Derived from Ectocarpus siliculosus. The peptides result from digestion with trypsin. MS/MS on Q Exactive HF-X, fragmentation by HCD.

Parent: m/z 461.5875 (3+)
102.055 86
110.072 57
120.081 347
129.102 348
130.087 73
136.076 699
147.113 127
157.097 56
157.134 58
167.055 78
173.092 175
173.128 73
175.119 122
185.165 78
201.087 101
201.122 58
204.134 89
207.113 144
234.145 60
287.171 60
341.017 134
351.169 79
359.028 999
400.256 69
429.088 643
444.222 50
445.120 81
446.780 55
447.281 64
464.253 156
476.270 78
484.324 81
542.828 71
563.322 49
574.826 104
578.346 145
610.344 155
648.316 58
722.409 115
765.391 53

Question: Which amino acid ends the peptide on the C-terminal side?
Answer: Lysine (K)

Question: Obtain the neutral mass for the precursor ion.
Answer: (m/z − 1.00728) × 3 = 1381.741 Da.

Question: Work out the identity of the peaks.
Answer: {"136.08": "imm(Y)", "129.10": "y1-H2O", "464.25": "y4", "610.34": "y12^2", "578.35": "y12-CH4SO^2", "207.11": "a2", "147.11": "y1", "574.83": "y11^2", "204.13": "y2", "351.17": "y3", "130.09": "y1-NH3", "542.83": "y11-CH4SO^2", "400.26": "y4-CH4SO", "287.17": "y3-CH4SO", "563.32": "y5"}

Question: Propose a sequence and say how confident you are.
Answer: YALRGSATVLM[Oxidation]GK (secure, 99%)